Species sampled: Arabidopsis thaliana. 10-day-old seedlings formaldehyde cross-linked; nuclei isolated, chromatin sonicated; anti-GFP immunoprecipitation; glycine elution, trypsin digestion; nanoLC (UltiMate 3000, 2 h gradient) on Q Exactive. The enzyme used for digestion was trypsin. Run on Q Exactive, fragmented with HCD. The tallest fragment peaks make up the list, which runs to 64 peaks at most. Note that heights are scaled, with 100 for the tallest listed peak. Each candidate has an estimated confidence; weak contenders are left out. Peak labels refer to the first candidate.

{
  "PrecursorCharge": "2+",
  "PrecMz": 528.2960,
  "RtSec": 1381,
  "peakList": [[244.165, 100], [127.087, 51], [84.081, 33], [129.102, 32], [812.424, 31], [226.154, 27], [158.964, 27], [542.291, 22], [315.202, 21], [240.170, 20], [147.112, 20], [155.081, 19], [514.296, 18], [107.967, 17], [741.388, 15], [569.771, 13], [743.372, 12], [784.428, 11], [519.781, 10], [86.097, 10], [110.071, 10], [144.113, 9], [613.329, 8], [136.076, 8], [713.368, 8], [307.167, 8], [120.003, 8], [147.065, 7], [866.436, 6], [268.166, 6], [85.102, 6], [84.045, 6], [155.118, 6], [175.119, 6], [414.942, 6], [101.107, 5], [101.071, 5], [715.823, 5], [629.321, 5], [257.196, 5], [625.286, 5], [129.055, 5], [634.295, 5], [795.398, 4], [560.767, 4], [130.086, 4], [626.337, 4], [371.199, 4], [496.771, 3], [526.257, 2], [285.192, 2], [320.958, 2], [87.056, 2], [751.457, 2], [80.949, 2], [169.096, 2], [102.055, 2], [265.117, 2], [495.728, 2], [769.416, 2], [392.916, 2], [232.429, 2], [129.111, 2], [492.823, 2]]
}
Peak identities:
y1 147.11
y2 244.17
y3 315.20
b7 741.39
b7 2+ 371.20
b8 812.42
y1-H2O 129.10
y1-NH3 130.09
y2-H2O 226.15
b8-NH3 795.40
a8 784.43
prec-NH3 2+ 519.78
immonium K-NH3 84.08
immonium L/I 86.10
immonium K 101.11
immonium H 110.07
Plausible peptides:
  TKLSSHSAPK (99%)
Molecular formula: C45H78N14O15; Monoisotopic mass: 1054.5771 Da; Mass error: +0.3 ppm; Matched intensity: 47%; Bond coverage: 3 of 9; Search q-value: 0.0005; Measured neutral mass: 1054.577 Da; Order taken from the database: T1-S7